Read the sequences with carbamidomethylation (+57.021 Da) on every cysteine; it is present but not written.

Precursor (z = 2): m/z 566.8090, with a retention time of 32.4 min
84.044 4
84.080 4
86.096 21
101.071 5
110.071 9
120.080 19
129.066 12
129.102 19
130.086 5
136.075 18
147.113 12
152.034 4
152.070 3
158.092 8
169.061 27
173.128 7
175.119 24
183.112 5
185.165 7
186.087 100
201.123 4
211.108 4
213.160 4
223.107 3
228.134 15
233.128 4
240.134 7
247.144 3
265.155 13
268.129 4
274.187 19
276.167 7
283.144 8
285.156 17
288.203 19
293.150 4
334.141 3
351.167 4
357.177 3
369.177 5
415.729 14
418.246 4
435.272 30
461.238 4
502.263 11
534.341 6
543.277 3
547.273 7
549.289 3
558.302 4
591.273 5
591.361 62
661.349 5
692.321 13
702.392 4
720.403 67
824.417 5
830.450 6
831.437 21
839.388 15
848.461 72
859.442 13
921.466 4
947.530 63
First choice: GQVQEGVFIR (tentative, 50%); alternatively GQVQEGVFLR (tentative, 50%)
I/L variants: identical fragment masses.
Precursor neutral mass: 1131.603 Da
Matched peaks under the best match:
84.044 → immonium E-H2O
86.096 → immonium L/I
101.071 → immonium Q
120.080 → immonium F
158.092 → a2
169.061 → b2-NH3
175.119 → y1
186.087 → b2
228.134 → int QV
247.144 → int VF
268.129 → b3-NH3
285.156 → b3
288.203 → y2
357.177 → int VQE
415.729 → y7-H2O(2+)
418.246 → y3-NH3
435.272 → y3
534.341 → y4
591.361 → y5
702.392 → y6-H2O
720.403 → y6
830.450 → y7-H2O
831.437 → y7-NH3
848.461 → y7
947.530 → y8

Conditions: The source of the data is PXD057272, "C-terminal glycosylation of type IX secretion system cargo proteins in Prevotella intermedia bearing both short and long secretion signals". Taxon: Prevotella intermedia ATCC 25611 = DSM 20706. Sample conditions: strain: ATCC 25611; medium: brain-heart infusion and tryptic soy broth with hemin, vitamin K and cysteine; time: 24 h growth. Proteolysis: trypsin. Which instrument? Orbitrap Fusion Lumos.